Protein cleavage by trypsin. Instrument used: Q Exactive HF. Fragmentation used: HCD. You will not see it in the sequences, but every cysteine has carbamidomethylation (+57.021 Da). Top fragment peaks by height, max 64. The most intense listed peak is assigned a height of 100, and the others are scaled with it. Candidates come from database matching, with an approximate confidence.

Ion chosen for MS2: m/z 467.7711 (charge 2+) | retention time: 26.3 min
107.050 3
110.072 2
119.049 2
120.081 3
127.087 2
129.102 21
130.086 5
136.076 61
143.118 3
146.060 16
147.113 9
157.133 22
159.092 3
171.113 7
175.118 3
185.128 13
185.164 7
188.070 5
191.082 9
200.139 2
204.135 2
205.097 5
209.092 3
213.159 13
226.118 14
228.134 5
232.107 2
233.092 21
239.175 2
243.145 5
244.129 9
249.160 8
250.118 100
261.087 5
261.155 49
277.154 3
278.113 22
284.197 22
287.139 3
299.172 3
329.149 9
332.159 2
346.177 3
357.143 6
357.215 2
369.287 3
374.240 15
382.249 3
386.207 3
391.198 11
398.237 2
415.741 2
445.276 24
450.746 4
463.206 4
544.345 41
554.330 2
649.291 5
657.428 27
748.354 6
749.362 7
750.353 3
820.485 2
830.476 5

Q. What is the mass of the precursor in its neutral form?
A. The m/z less the proton mass (1.00728), all multiplied by 2, is 933.528 Da.

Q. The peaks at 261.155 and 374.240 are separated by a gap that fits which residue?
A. The difference is 113.085, which corresponds to leucine or isoleucine (L/I), residue mass 113.084.

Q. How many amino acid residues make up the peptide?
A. Number of residues: 8.

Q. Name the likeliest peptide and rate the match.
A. NYIVAINK (almost certain)

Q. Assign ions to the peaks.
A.
m/z 250.12: a2+
m/z 136.08: imm Y
m/z 261.16: y2+
m/z 544.35: y5+
m/z 657.43: y6+
m/z 445.28: y4+
m/z 284.20: IVA internal
m/z 157.13: AI-CO internal
m/z 278.11: b2+
m/z 129.10: y1-H2O+
m/z 374.24: y3+
m/z 213.16: IV internal
m/z 185.13: AI internal
m/z 391.20: b3+
m/z 244.13: y2-NH3+
m/z 147.11: y1+
m/z 249.16: YI-CO internal
m/z 185.16: IV-CO internal
m/z 171.11: VA internal
m/z 130.09: y1-NH3+
m/z 228.13: IN internal
m/z 261.09: b2-NH3+
m/z 243.15: y2-H2O+
m/z 277.15: YI internal
m/z 299.17: AIN internal
m/z 143.12: VA-CO internal
m/z 398.24: VAIN internal
m/z 357.22: y3-NH3+
m/z 200.14: IN-CO internal
m/z 820.49: y7+